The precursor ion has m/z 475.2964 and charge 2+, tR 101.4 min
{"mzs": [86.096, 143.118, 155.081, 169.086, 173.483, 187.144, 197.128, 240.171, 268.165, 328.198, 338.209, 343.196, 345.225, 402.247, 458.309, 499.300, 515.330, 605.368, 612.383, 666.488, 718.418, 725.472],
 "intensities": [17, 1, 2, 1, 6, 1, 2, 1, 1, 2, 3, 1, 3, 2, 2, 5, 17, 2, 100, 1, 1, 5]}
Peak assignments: 612.383 = y6+, 515.330 = y5+, 86.096 = Imm-L/I, 725.472 = y7+, 345.225 = y3+, 338.209 = b3+, 155.081 = PG internal, 328.198 = y3-NH3+, 458.309 = y4+, 197.128 = a2+, 605.368 = b6+, 268.165 = LPG internal
Likeliest peptide: [-17.0265]-QLLPGIRGI - 99%
Error: +2.7 ppm | Matched intensity: 88% | Bonds covered: 5 of 8 | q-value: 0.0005 | From protein: Adenosylhomocysteinase (AHCY, P23526) | Protein positions: 145-153 | Protein's organism: Homo sapiens | Observed mass: 948.578 Da

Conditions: This sample is of Homo sapiens origin. Recorded for this sample: run type: fraction series; strain: SK-N-MC expressing HLA-A*02:01; material: cells; health: Ewing sarcoma; treatment: untreated; extract: HLA class I peptides (bb7.2 immunoprecipitation); fraction: 8. The samples were not digested with a protease. Data were collected on Orbitrap Fusion.